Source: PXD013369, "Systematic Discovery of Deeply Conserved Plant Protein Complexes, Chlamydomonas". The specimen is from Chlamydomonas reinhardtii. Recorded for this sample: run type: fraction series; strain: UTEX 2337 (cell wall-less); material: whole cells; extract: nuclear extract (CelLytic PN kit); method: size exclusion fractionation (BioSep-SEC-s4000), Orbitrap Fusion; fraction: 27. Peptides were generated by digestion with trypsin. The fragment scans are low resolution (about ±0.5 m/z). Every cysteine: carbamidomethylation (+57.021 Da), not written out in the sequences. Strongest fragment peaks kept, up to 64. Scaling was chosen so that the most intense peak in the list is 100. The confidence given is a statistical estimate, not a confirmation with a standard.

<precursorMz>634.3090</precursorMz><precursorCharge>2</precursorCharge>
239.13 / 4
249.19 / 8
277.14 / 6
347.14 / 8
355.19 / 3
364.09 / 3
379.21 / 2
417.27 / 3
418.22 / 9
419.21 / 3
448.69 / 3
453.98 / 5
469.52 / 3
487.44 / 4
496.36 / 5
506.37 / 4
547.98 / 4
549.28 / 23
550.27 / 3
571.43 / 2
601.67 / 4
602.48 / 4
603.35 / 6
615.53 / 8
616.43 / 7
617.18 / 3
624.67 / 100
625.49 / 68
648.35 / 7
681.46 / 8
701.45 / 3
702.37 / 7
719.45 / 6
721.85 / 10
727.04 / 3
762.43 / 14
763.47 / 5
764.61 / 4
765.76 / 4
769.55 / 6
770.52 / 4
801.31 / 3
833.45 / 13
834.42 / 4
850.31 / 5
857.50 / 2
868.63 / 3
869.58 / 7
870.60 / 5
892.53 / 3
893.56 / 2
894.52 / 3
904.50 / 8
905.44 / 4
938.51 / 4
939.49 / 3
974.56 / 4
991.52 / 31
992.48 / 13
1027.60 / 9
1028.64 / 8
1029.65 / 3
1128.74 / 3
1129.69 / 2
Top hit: LYSAANVMAGDR
Certainty: confident, 99%
Competing matches: none found
PTMs: none | Elemental formula: C53H86N16O18S | Calculated mass: 1266.6027 Da | Precursor error: +0.6 ppm | Intensity explained: 33% | Organism: Chlamydomonas reinhardtii | Residues the ladder does not order: L1-Y2, S3-A4, G10-R12
Peak annotations: 249.19 [a2]; 277.14 [b2]; 347.14 [y3]; 418.22 [y4]; 419.21 [y4 isotope]; 506.37 [b5]; 549.28 [y5]; 550.27 [y5 isotope]; 603.35 [b6-NH3]; 648.35 [y6]; 701.45 [b7-H2O]; 702.37 [b7-NH3]; 719.45 [b7]; 762.43 [y7]; 763.47 [y7 isotope]; 833.45 [y8]; 834.42 [y8 isotope]; 974.56 [y10-NH3]; 991.52 [y10]; 992.48 [y10 isotope]